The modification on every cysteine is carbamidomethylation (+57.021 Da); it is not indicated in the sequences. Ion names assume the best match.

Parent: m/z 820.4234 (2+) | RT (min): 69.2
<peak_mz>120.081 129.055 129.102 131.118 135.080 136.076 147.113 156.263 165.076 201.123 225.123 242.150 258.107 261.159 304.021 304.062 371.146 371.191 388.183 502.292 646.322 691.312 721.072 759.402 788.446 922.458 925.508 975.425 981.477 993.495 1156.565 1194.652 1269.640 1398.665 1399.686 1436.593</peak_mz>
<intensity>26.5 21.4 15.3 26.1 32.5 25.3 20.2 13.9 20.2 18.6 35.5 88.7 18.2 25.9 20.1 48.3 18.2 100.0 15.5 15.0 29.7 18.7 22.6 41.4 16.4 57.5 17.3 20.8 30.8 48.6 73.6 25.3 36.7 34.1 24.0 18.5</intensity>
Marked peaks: y1 +K (147.113), y2 +N (261.159), y6 (646.322), y7 +L (759.402), y8 +Y (922.458), y9 +A (993.495), y10 +Y (1156.565), y11 +I (1269.640), y12 +E (1398.665), b2 +IQ (242.150), b3 +E (371.191), y1-H2O (129.102), b2-NH3 (225.123), internal QE (258.107), imm. Y (136.076)
Candidates, best first:
1. IQEIYAYLQDAANK, 99%
Mods: none
Calculated monoisotopic mass: 1638.8253 Da
Protein match: Mov34/MPN/PAD-1 family protein (TGME49_269250, A0A125YH12)
Protein positions: 230-243
Organism: Toxoplasma gondii
Observed mass: 1638.832 Da

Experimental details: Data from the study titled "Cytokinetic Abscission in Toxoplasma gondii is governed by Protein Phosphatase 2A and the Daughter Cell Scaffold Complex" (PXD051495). Material from Toxoplasma gondii was analysed. Protein cleavage by trypsin. Mass spectrometer: Q Exactive HF.